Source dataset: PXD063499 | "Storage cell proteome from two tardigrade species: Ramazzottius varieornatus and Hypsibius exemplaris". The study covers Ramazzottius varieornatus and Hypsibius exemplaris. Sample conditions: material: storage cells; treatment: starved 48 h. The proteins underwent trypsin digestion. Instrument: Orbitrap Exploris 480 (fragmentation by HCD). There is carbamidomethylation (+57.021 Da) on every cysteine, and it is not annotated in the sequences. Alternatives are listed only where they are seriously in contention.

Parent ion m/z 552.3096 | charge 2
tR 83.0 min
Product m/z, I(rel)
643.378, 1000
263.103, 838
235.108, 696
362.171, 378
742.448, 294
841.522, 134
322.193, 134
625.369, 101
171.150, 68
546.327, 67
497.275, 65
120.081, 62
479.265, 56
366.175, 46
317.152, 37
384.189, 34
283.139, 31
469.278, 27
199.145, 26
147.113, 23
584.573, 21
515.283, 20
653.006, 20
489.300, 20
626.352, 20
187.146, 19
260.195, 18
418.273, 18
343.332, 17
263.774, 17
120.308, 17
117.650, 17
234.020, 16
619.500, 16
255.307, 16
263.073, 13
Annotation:
  643.378 y(7)
  263.103 b(2)
  235.108 a(2)
  362.171 b(3)
  742.448 y(8)
  841.522 y(9)
  322.193 y(7)++
  625.369 y(7)-H2O
  171.150 int(VV-CO)
  546.327 y(6)
  497.275 int(PGAGTL)
  120.081 F immonium
  384.189 int(PGAGT)
  283.139 int(PGAG)
  199.145 int(VV)
  147.113 y(1)
  489.300 y(5)
  626.352 y(7)-NH3
  260.195 y(2)
  418.273 y(4)
Match: DFVVPGAGTLK
Confidence: 0.99
Chemical formula: C51H82N12O15 | Error: +2.2 ppm | Matched intensity: 92% | Bond coverage: 8 of 10 | Precursor neutral mass: 1102.605 Da